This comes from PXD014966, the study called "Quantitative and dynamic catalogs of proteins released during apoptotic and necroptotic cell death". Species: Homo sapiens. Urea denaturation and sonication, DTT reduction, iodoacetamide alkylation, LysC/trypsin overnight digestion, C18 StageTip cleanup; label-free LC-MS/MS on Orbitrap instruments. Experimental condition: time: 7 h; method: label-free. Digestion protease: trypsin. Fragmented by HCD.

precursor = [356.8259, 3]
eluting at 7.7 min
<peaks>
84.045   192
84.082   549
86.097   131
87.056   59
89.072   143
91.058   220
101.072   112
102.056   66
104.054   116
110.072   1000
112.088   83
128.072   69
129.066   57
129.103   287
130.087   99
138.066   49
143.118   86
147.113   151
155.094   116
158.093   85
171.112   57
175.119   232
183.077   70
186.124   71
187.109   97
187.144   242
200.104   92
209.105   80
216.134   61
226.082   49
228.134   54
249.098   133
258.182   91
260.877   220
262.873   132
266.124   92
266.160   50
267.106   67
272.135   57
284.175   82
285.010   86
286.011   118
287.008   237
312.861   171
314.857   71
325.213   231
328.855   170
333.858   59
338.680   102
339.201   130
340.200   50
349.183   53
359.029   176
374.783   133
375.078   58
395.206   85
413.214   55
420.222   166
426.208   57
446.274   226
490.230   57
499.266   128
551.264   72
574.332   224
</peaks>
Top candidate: AHGDHMASSR, firm, 99%
Theoretical neutral mass: 1067.4567 Da; Mass error: -0.8 ppm; Backbone bonds with an ion: 6 of 9; Measured neutral mass: 1067.456 Da; Stretches of unproven order: A1-H2, D4-H5
Explained peaks: imm M (104.054), imm H (110.072), imm R-NH3 (112.088), y1-NH3 (158.093), y1 (175.119), b2 (209.105), b3 (266.124), y3 (349.183), y4 (420.222), y5 (551.264)